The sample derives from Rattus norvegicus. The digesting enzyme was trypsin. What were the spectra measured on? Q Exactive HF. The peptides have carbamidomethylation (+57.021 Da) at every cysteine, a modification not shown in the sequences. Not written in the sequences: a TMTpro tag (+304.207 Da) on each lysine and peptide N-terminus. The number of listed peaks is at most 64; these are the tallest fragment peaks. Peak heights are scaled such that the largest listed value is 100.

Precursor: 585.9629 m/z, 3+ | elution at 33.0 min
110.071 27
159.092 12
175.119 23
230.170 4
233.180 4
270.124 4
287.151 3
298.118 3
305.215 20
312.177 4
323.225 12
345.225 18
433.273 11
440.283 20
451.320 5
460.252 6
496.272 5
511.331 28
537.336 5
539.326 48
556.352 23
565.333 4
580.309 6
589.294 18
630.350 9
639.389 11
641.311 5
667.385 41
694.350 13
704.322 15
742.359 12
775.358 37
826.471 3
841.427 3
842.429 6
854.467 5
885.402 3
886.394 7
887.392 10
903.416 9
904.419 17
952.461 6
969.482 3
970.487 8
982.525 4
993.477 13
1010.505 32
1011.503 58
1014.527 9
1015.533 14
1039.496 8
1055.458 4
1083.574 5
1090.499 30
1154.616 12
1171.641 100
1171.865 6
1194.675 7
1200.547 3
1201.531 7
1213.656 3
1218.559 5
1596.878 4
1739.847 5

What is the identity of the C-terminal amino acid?
R = arginine.

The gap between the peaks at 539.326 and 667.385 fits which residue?
Observed difference: 128.059. Matching residue: glutamine (Q). Residue mass: 128.059.

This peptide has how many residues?
The peptide has 12 residues.

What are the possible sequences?
PHQWQADEDAVR
Certainty: 99%

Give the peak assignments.
110.071 immonium H
159.092 immonium W
175.119 y1
305.215 whole tag
345.225 y3
460.252 y4
511.331 a2
539.326 b2
589.294 y5
639.389 a3
667.385 b3
704.322 y6
775.358 y7
885.402 y8-H2O
886.394 y8-NH3
903.416 y8

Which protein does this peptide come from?
Numb-like protein (Numbl, A1L1I3), residues 63 to 74.

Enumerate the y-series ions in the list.
y1, y3, y4, y5, y6, y7 and y8.

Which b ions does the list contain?
b2 and b3.

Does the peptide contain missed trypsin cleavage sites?
None present.